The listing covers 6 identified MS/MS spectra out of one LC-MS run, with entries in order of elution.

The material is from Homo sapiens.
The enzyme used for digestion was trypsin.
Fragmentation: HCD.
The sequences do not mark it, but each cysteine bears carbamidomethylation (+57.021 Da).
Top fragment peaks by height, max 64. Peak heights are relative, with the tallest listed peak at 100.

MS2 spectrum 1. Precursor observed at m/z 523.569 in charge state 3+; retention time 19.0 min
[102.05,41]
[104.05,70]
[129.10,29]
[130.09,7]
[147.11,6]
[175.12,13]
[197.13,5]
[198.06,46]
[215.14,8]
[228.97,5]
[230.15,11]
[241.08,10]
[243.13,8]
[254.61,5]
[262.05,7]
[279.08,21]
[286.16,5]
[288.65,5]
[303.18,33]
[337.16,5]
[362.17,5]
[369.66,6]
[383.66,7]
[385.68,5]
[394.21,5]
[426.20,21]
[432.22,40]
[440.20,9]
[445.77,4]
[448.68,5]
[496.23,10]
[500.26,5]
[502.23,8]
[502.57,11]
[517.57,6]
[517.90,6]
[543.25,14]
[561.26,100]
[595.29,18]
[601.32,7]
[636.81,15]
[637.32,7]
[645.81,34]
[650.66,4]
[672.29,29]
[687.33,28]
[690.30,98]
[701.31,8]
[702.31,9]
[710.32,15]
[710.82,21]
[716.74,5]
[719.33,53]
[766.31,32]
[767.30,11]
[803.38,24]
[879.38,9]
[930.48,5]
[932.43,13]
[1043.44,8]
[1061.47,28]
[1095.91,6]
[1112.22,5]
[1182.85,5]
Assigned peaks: 175.12 = y1 +R, 303.18 = y2 +Q, 432.22 = y3 +E, 561.26 = y4 +E, 690.30 = y5 +E, 803.38 = y6 +L, 932.43 = y7 +E, 1061.47 = y8 +E, 595.29 = y9(2+) +K, 645.81 = y10(2+) +T, 719.33 = y11(2+) +M(ox), 279.08 = b2 +MM(ox), 766.31 = b6, 383.66 = b6(2+), 440.20 = b7(2+) +L, 543.25 = y4-H2O, 672.29 = y5-H2O, 636.81 = y10-H2O(2+), 687.33 = y11-CH4SO(2+), 710.32 = y11-H2O(2+), 710.82 = y11-NH3(2+), 702.31 = b6-CH4SO, 517.57 = prec-H2O(3+), 517.90 = prec-NH3(3+), 215.14 = internal EL-CO, 230.15 = internal TK, 243.13 = internal EL, 102.05 = imm E, 104.05 = imm M
Peptide: MM(ox)TKEELEEEQR
Confidence in the match: very likely
Mods: oxidation on M2
Share of listed intensity explained: 73%
Residues whose order the peaks leave open: none

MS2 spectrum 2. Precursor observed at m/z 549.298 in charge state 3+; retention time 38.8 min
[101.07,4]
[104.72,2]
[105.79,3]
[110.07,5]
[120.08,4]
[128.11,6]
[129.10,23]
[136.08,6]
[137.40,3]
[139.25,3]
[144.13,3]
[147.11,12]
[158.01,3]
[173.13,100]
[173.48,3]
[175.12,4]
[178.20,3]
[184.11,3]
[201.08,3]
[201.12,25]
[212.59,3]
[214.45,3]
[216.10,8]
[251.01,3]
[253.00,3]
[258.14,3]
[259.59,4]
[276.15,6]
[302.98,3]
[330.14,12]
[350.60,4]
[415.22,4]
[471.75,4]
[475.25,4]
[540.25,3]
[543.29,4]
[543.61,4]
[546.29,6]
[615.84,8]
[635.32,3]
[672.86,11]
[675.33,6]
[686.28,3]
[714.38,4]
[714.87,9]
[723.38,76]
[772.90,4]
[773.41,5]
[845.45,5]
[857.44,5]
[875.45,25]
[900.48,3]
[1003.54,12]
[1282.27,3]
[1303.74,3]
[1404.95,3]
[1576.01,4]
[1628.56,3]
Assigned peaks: 147.11 = y1 +K, 276.15 = y2 +E, 475.25 = y4 +QA, 546.29 = y5 +A, 675.33 = y6 +E, 875.45 = y8 +SL, 1003.54 = y9 +K, 615.84 = y11(2+) +NL, 672.86 = y12(2+) +N, 723.38 = y13(2+) +T, 201.12 = b2 +TV, 129.10 = y1-H2O, 258.14 = y2-H2O, 857.44 = y8-H2O, 714.38 = y13-H2O(2+), 714.87 = y13-NH3(2+), 173.13 = a2, 543.29 = prec-H2O(3+), 216.10 = internal TN, 330.14 = internal TNN, 101.07 = imm Q
Peptide: TVTNNLKSLEAQAEK
Confidence in the match: near certain
Mods: none
Share of listed intensity explained: 74%
Residues whose order the peaks leave open: T1-V2, N5-L6, S8-L9, Q12-A13

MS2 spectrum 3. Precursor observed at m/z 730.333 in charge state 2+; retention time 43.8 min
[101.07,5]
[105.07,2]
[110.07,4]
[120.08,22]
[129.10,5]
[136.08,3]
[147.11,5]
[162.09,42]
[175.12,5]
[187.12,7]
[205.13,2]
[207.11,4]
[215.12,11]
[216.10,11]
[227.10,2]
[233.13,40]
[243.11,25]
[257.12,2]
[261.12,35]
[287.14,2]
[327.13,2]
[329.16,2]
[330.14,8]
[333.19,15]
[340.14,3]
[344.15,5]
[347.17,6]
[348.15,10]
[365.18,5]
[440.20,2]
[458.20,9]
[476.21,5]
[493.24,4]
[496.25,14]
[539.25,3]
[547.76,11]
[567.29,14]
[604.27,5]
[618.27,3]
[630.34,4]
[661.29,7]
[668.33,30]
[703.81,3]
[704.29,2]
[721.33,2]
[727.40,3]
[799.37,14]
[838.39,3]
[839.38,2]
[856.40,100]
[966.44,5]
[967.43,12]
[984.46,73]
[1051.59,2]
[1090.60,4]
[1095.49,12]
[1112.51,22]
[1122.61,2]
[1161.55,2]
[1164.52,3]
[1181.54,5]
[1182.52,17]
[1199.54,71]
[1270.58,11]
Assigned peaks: 175.12 = y1 +R, 333.19 = y3 +GT, 496.25 = y4 +Y, 567.29 = y5 +A, 668.33 = y6 +T, 799.37 = y7 +M, 856.40 = y8 +G, 984.46 = y9 +Q, 1112.51 = y10 +Q, 1199.54 = y11 +S, 1270.58 = y12 +A, 261.12 = b2 +(ac)-FA, 348.15 = b3 +S, 476.21 = b4 +Q, 604.27 = b5 +Q, 661.29 = b6 +G, 838.39 = y8-H2O, 966.44 = y9-H2O, 967.43 = y9-NH3, 1095.49 = y10-NH3, 547.76 = y10-H2O(2+), 1181.54 = y11-H2O, 1182.52 = y11-NH3, 243.11 = b2-H2O, 330.14 = b3-H2O, 458.20 = b4-H2O, 162.09 = a1, 233.13 = a2, 721.33 = prec-H2O(2+), 216.10 = internal SQ, 257.12 = internal QQ, 287.14 = internal ASQ, 344.15 = internal SQQ, 101.07 = imm Q, 120.08 = imm F, 136.08 = imm Y
Peptide: (ac)-FASQQGMTAYGTR
Confidence in the match: near certain
Mods: acetylation on the N-terminus
Share of listed intensity explained: 87%
Residues whose order the peaks leave open: G11-T12

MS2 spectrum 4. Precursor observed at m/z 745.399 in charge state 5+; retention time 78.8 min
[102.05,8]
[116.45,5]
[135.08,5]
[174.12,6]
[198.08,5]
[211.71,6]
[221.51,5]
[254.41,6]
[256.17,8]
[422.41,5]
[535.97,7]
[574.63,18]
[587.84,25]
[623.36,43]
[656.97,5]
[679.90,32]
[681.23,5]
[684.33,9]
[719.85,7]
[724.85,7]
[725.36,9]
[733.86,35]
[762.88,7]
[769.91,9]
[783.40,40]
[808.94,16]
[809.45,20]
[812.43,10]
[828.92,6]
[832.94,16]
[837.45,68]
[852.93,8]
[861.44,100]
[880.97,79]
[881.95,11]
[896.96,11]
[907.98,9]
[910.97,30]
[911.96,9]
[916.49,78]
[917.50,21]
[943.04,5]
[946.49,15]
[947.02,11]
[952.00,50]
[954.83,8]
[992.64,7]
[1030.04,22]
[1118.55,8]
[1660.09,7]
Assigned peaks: 587.84 = y10(2+), 623.36 = y11(2+) +A, 679.90 = y12(2+) +I, 808.94 = y14(2+) +EE, 837.45 = y15(2+) +G, 880.97 = y16(2+) +S, 916.49 = y17(2+) +A, 952.00 = y18(2+) +A, 1030.04 = y20(2+) +GV, 256.17 = b3 +AAL, 684.33 = b13(2+), 733.86 = b14(2+) +V, 783.40 = b15(2+) +V, 832.94 = b16(2+) +V, 861.44 = b17(2+) +G, 574.63 = b17(3+), 910.97 = b18(2+) +V, 946.49 = b19(2+) +A, 1118.55 = b23(2+), 907.98 = y17-NH3(2+), 724.85 = b14-H2O(2+), 852.93 = b17-NH3(2+), 102.05 = imm E, 809.45 = y14(2+) M+1
Peptide: AALEACHKGWGVSVVVGVAASGEEIATRPFQLVTGR
Confidence in the match: very likely
Mods: only the fixed ones
Share of listed intensity explained: 79%
Residues whose order the peaks leave open: A1-L3, E4-S13, T27-R36

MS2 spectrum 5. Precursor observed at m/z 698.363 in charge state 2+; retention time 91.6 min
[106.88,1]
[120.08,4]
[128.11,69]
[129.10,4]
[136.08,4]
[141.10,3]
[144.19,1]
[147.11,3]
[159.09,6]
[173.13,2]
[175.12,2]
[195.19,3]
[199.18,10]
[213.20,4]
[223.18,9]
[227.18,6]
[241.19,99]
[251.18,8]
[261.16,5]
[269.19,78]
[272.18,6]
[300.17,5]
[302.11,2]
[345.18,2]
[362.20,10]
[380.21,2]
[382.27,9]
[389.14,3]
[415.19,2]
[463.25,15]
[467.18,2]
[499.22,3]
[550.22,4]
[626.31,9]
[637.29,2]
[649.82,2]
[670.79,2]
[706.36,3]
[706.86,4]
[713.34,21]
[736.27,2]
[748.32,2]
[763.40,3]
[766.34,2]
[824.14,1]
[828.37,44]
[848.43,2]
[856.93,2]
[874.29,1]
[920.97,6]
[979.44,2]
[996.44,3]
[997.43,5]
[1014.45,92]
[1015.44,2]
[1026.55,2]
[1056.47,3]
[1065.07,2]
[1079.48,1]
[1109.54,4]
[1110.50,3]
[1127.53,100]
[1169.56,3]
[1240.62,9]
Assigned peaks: 147.11 = y1 +K, 261.16 = y2 +N, 362.20 = y3 +T, 463.25 = y4 +T, 626.31 = y5 +Y, 713.34 = y6 +S, 828.37 = y7 +D, 1014.45 = y8 +W, 1127.53 = y9 +I, 1240.62 = y10 +I, 269.19 = b2 +(ac)-LI, 382.27 = b3 +I, 129.10 = y1-H2O, 996.44 = y8-H2O, 997.43 = y8-NH3, 499.22 = y8-NH3(2+), 251.18 = b2-H2O, 128.11 = a1, 241.19 = a2, 199.18 = internal II-CO, 227.18 = internal II, 272.18 = internal IW-CO, 300.17 = internal IW, 302.11 = internal WD, 389.14 = internal WDS, 467.18 = internal DSYT, 136.08 = imm Y, 159.09 = imm W
Peptide: (ac)-LIIWDSYTTNK
Confidence in the match: near certain
Mods: acetylation on the N-terminus
Share of listed intensity explained: 87%
Residues whose order the peaks leave open: none

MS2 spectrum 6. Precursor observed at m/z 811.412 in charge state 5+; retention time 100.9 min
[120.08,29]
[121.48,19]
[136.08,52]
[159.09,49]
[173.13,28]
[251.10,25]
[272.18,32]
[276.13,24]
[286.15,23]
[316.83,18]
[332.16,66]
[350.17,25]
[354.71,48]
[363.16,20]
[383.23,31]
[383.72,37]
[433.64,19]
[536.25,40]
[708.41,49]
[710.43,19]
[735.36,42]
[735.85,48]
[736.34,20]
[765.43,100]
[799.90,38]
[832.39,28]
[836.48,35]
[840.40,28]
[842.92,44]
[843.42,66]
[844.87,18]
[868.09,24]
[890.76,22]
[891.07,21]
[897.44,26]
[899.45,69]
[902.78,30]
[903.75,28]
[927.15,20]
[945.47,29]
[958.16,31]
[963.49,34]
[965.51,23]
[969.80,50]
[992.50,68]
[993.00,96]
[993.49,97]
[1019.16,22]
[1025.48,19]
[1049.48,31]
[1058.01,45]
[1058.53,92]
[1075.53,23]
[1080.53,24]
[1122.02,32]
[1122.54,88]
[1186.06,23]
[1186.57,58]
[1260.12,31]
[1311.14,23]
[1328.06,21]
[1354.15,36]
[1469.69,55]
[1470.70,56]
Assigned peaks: 708.41 = y6, 354.71 = y6(2+), 765.43 = y7 +G, 383.23 = y7(2+), 836.48 = y8 +A, 965.51 = y9 +E, 1080.53 = y10 +D, 1469.69 = y13 +PEY, 735.36 = y13(2+), 842.92 = y15(2+) +SK, 899.45 = y16(2+) +I, 992.50 = y17(2+) +W, 1058.01 = y18(2+) +M, 1186.06 = y20(2+) +QQ, 902.78 = y23(3+) +STF, 251.10 = b2 +YS, 350.17 = b3 +V, 536.25 = b4 +W, 963.49 = b9, 332.16 = b3-H2O, 832.39 = b8-H2O, 945.47 = b9-H2O, 286.15 = internal VW, 120.08 = imm F, 136.08 = imm Y, 159.09 = imm W, 993.00 = y17(2+) M+1, 1470.70 = y13 M+1
Peptide: YSVWIGGSILASLSTFQQMWISKPEYDEAGPSIVHR
Confidence in the match: very likely
Mods: none
Share of listed intensity explained: 50%
Residues whose order the peaks leave open: Y1-S2, I5-I9, L10-L13, S14-F16, S22-K23, P24-Y26, P31-R36